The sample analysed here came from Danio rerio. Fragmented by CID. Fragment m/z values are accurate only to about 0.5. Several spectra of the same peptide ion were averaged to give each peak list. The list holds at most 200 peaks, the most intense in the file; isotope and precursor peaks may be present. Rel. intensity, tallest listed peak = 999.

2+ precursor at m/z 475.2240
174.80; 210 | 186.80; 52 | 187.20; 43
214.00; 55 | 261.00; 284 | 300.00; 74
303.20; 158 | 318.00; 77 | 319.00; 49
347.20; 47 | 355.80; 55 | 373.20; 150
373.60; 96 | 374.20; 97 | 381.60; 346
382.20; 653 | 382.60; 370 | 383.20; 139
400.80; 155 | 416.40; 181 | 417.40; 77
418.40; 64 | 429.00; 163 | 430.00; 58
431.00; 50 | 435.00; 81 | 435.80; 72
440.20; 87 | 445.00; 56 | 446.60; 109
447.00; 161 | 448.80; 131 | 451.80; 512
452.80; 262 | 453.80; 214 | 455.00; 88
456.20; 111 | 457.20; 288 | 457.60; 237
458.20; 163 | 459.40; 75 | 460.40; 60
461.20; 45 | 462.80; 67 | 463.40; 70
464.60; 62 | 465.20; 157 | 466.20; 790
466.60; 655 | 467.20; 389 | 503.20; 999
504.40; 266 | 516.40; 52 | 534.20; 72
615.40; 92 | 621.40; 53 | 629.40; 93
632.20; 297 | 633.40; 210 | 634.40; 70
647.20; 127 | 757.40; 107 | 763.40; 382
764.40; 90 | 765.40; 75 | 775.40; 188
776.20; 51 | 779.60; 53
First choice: ADMESLQR
Assignment confidence: high, 99%
Next best: none
PTMs: none
Chemical formula: C37H64N12O15S
Calculated mass: 948.4335 Da
Bond coverage: 6 of 7
Stretches of unproven order: A1-D2
Annotation: 303.20 (y2 +QR), 416.40 (y3 +L), 503.20 (y4 +S), 632.20 (y5 +E), 763.40 (y6 +M), 382.20 (y6(2+)), 187.20 (b2 +AD), 318.00 (b3 +M), 447.00 (b4 +E), 534.20 (b5 +S), 647.20 (b6 +L), 775.40 (b7 +Q), 300.00 (b3-H2O), 757.40 (b7-H2O), 466.20 (precursor-H2O(2+)), 504.40 (y4 13C), 764.40 (y6 13C)